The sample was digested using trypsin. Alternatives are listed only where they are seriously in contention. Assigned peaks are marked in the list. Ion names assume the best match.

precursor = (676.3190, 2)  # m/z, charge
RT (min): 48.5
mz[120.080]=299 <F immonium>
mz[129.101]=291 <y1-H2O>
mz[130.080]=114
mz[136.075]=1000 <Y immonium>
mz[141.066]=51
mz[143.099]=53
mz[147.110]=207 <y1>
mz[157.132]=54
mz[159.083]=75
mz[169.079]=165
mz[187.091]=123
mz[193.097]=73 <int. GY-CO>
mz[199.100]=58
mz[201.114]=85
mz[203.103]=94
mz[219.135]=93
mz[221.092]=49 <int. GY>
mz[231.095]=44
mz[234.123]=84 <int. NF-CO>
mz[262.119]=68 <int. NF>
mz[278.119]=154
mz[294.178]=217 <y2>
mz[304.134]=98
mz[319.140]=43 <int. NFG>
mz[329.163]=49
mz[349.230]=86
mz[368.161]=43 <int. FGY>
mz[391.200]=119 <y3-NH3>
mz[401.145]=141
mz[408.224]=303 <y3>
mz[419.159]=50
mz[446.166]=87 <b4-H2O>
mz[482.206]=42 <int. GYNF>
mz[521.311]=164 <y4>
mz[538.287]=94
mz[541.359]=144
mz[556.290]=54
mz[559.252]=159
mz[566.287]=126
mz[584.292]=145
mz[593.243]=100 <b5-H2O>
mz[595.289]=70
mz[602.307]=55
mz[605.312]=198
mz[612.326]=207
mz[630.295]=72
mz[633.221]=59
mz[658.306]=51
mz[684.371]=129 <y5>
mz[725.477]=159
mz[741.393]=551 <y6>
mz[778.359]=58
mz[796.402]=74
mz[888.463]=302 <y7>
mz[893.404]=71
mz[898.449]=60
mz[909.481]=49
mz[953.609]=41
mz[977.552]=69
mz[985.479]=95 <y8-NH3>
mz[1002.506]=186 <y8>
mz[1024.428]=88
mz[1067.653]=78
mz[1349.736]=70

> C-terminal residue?
K, that is, lysine.

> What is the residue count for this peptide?
The peptide has 11 residues.

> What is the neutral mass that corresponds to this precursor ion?
(m/z − 1.00728) × 2 = 1350.623 Da.

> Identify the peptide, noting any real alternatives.
EGYNFGYINFK
Confidence in the match: 0.99
Lower-ranked matches: nothing close